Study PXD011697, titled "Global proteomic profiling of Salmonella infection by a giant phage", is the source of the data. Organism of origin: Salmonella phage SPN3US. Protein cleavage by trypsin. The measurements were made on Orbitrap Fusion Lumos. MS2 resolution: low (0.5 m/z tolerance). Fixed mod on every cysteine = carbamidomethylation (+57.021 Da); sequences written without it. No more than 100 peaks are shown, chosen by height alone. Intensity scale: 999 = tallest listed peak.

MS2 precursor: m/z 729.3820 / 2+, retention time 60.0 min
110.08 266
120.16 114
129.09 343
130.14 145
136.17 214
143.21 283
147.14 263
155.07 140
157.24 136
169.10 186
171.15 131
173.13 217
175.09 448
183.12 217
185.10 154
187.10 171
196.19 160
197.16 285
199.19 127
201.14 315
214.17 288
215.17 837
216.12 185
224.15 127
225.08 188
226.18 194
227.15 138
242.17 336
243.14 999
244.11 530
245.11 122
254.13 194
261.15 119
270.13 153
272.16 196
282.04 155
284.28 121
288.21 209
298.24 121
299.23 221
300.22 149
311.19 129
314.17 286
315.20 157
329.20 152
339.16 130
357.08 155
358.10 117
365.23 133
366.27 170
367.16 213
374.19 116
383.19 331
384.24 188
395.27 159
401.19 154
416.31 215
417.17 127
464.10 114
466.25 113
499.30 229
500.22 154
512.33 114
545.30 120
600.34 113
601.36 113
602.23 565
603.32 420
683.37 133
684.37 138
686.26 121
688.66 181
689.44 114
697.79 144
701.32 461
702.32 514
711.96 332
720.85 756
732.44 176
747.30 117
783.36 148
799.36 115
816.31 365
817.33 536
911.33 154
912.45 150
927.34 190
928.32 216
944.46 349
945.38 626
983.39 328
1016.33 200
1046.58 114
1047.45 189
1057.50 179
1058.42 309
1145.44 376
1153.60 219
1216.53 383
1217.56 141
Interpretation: IEASLQDVGEQIR (0.99)
Modified residues: none; Calculated mass: 1456.7522 Da; Precursor error: -1.9 ppm; Explained intensity: 27%; Bonds covered: 11 of 12; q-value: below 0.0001
Peak identities: 243.14 [b2+] | 215.17 [a2+] | 602.23 [y5+] | 701.32 [y6+] | 175.09 [y1+] | 816.31 [y7+] | 944.46 [y8+] | 383.19 [b4-H2O+] | 314.17 [b3+] | 416.31 [y3+] | 288.21 [y2+] | 225.08 [b2-H2O+] | 1057.50 [y9+] | 401.19 [b4+] | 270.13 [y2-H2O+] | 684.37 [y6-NH3+] | 683.37 [y6-H2O+] | 545.30 [y4+] | 799.36 [y7-NH3+]